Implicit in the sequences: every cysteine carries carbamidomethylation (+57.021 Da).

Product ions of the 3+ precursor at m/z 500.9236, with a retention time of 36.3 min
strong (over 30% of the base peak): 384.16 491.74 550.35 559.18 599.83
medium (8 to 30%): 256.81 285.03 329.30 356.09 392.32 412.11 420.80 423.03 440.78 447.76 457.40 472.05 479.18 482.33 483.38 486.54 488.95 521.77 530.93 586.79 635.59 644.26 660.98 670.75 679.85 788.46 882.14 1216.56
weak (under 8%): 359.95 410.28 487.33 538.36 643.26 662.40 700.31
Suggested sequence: AAAAVGGYGPTQQGPR [99%]
Modified residues: none; Molecular formula: C64H101N21O21; Calculated monoisotopic mass: 1499.7481 Da; Share of listed intensity explained: 67%; Measured neutral mass: 1499.749 Da; Cleavage: one end was not made by the enzyme
Fragment ions:
285.03	b4
329.30	y3
356.09	a5
359.95	b9++
384.16	b5
392.32	y7++
420.80	y8++
457.40	y4
521.77	y10-H2O++
530.93	y10++
550.35	y11-H2O++
559.18	y11++
586.79	b13++
599.83	y12-H2O++
643.26	b8-H2O
644.26	y13++
670.75	y14-H2O++
679.85	y14++
700.31	b9-H2O
1216.56	y12

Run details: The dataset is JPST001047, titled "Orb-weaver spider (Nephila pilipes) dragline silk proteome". Species of origin: Nephila pilipes. Experimental condition: material: dragline silk. Peptides were generated by digestion with trypsin. The instrument used was LTQ Orbitrap. Expect fragment mass errors of up to 0.5 m/z.